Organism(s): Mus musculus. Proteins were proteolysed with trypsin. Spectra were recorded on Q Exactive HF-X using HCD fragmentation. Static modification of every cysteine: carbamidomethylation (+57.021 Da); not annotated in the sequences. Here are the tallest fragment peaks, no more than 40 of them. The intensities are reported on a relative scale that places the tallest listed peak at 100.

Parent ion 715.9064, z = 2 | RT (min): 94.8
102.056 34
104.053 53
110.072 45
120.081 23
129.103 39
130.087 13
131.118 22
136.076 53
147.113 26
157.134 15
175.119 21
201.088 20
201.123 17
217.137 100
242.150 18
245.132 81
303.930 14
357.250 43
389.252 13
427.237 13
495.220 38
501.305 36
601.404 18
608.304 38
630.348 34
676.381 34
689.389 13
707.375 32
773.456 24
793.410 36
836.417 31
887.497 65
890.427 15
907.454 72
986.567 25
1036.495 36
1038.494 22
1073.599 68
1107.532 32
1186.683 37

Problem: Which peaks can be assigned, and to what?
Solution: 175.119 is y1 +R; 389.252 is y3 +TI; 601.404 is y5 +LV; 773.456 is y7 +GD; 887.497 is y8 +N; 986.567 is y9 +V; 1073.599 is y10 +S; 1186.683 is y11 +I; 245.132 is b2 +MI; 427.237 is b4-H2O; 217.137 is a2; 104.053 is Imm-M

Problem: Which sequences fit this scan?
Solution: MIISVNGDLVTIR, near certain, 99%

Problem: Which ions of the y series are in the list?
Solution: y1, y3, y5, y7, y8, y9, y10 and y11.